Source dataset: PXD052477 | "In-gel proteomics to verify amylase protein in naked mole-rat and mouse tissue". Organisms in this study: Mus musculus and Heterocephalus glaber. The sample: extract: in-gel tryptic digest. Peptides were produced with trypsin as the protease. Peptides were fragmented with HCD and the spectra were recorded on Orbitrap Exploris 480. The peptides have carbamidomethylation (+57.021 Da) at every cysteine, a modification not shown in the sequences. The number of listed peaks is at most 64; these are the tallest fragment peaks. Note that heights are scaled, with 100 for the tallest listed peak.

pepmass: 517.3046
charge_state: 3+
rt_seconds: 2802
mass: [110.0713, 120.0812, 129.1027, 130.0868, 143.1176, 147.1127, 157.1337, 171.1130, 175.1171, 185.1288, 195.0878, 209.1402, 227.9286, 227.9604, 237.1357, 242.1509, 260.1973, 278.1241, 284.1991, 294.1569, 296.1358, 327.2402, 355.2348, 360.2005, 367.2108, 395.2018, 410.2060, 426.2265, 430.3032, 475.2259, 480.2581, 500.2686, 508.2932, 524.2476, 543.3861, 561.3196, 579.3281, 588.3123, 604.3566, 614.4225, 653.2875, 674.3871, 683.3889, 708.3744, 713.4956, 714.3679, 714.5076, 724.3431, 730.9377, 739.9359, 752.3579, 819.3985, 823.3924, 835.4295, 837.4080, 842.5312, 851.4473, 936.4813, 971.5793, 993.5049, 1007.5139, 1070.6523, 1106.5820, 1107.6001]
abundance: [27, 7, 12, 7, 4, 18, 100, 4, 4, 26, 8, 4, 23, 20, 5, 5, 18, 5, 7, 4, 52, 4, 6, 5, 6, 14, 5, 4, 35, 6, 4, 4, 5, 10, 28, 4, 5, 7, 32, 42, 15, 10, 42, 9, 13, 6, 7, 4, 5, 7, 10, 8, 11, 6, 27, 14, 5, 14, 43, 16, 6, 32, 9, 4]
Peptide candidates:
  ALTGHVEEVALGLLK (99%)
Modified residues: none; Monoisotopic mass: 1548.8875 Da; Precursor mass error: +2.9 ppm; Organism: Heterocephalus glaber; Observed mass: 1548.892 Da; Stretches of unproven order: T3-G4, G12-L13
Peak labels:
  110.0713 H immonium
  129.1027 y1-H2O
  130.0868 y1-NH3
  143.1176 internal VA-CO
  147.1127 y1
  157.1337 a2
  171.1130 internal VA
  185.1288 b2
  195.0878 internal GH
  209.1402 internal HV-CO
  237.1357 internal HV
  242.1509 internal ALG
  260.1973 y2
  278.1241 internal TGH-H2O
  284.1991 internal VAL
  294.1569 internal GHV
  296.1358 internal TGH
  355.2348 internal ALGL
  395.2018 internal TGHV
  410.2060 b8-H2O^2+
  430.3032 y4
  480.2581 b5
  543.3861 y5
  561.3196 b6-H2O
  579.3281 b6
  604.3566 y11^2+
  614.4225 y6
  674.3871 y13-H2O^2+
  683.3889 y13^2+
  708.3744 b7
  713.4956 y7
  730.9377 y14-H2O^2+
  739.9359 y14^2+
  819.3985 b8-H2O
  837.4080 b8
  842.5312 y8
  936.4813 b9
  971.5793 y9
  1007.5139 b10
  1070.6523 y10